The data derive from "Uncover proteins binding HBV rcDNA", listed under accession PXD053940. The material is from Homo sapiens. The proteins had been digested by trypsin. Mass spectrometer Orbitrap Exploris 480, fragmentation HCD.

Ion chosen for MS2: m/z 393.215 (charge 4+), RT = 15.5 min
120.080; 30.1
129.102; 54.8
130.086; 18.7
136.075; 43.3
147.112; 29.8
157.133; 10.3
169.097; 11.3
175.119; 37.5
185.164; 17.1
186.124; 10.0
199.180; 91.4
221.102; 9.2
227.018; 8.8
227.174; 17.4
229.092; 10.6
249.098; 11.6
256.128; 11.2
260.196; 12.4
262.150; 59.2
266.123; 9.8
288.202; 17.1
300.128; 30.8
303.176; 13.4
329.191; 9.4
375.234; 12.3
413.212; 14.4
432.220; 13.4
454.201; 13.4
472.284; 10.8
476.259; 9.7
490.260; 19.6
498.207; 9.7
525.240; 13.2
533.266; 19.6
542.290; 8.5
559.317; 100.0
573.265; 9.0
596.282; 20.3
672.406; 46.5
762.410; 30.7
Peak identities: 175.119: y1+ +R; 262.150: y2+ +S; 490.260: y4+ +ID; 762.410: y6+ +SK(+57.02); 454.201: b4+; 525.240: b5+ +A; 596.282: b6+ +A; 329.191: y5-H2O++
Match: STHQAAIVSK(+57.02)IDSR (prob. 0.70)